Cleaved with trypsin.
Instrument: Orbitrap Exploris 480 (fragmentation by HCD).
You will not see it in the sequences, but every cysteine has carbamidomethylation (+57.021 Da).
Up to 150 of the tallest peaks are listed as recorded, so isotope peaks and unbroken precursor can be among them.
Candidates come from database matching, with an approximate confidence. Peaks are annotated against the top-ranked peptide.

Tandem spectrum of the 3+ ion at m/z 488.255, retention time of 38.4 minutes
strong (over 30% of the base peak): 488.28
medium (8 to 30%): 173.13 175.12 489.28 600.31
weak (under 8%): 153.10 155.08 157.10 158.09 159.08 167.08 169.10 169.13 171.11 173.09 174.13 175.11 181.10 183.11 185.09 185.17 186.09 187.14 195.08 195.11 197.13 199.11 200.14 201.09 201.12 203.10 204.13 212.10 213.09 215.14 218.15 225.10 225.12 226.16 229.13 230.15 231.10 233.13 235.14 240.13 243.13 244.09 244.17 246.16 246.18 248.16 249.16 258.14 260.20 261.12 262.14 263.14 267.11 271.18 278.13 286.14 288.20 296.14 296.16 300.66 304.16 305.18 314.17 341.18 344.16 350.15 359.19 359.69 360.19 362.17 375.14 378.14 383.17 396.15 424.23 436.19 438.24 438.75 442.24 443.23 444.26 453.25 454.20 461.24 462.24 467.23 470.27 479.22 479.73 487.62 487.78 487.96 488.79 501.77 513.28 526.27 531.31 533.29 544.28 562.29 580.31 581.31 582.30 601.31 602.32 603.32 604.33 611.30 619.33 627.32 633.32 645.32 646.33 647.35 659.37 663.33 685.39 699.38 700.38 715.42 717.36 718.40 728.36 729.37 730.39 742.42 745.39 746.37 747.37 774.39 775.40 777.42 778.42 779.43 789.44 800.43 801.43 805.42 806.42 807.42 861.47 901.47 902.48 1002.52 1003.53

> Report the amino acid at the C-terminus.
It is lysine (K).

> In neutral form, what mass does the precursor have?
A neutral mass of 1461.743 Da follows from (m/z − 1.00728) × 3.

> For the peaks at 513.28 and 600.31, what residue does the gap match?
Observed 87.03, residue mass 87.03, matched to serine (S).

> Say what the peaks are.
y(6)+ 600.31, a(2)+ 171.11, y(7)+ 699.38, y(8)+ 800.43, y(2)-NH3+ 201.12, y(10)+ 1002.52, y(6)+ isotope 601.31, b(2)+ 199.11, y(4)+ 442.24, b(6)-H2O+ 645.32, y(3)+ 305.18, y(5)+ 513.28, y(9)+ 901.47, b(4)+ 461.24, b(3)+ 362.17, int(SAH) 296.14, y(10)+ isotope 1003.53, int(PYV) 360.19, b(5)-H2O+ 544.28, y(7)+ isotope 700.38, b(5)+ 562.29, y(8)+ isotope 801.43, y(6)-H2O+ 582.30, b(7)-H2O+ 746.37, b(2)-H2O+ 181.10, y(6)++ 300.66, int(SAHS) 383.17, b(6)-H2O+ isotope 646.33, y(4)-H2O+ 424.23, y(9)+ isotope 902.48, b(4)-H2O+ 443.23, y(6)+ 2nd isotope 602.32, int(VSA) 258.14, y(10)++ 501.77, b(6)+ 663.33, b(7)-H2O+ isotope 747.37, b(4)+ isotope 462.24, b(3)-H2O+ 344.16, y(2)-H2O+ 200.14, int(SAH-H2O) 278.13, y(2)+ 218.15, int(VSA-H2O) 240.13, y(7)-H2O++ 341.18

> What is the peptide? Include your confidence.
TPYVTTTVSAHSAK
Match probability: 99%

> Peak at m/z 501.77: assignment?
Ion: y(10)++. m/z: 501.77. Corresponds to the last 10 residues (TTTVSAHSAK), charge 2+.

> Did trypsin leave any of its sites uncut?
No, none.

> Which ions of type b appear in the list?
b2, b3, b4, b5 and b6.

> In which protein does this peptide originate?
Gamma-tubulin complex component 2 (TUBGCP2, Q9BSJ2), residues 37 to 50.